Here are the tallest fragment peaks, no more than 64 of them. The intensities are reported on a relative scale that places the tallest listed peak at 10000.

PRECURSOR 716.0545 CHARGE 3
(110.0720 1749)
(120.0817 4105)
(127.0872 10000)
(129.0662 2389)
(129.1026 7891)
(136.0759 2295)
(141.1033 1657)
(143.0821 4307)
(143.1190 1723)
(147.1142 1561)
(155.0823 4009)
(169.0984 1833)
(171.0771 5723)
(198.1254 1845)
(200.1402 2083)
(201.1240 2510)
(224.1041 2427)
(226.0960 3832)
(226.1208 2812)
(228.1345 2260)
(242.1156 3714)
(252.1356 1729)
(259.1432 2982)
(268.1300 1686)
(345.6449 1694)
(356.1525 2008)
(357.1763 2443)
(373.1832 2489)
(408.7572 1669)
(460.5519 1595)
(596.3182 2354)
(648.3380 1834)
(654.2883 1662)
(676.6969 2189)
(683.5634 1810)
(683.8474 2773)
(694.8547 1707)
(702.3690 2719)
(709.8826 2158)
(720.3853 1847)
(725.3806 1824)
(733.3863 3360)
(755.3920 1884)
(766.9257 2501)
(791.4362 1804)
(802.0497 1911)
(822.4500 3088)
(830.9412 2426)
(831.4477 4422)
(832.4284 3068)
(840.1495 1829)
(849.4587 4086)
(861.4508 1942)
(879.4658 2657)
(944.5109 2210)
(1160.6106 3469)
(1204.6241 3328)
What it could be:
- SK(carb)NIEITLEDVKSTVGNQK (prob. 40%)
- anything else (prob. 60%)
Fragment ions: y1-H2O (129.10), y1 (147.11), b2-NH3 (242.12), b2 (259.14), b3-NH3 (356.15), b3 (373.18), y13^2 (709.88), y7 (733.39), y15^2 (830.94), y15^2+i (831.45), b16^2 (879.47), y17^2 (944.51), y11 (1204.62)

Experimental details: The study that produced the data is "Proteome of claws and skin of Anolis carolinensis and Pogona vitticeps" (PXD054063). Species in the dataset: Anolis carolinensis and Pogona vitticeps. Conditions of this sample: material: back skin. The protease here was trypsin. Peptides were fragmented with HCD and the spectra were recorded on Orbitrap Exploris 480.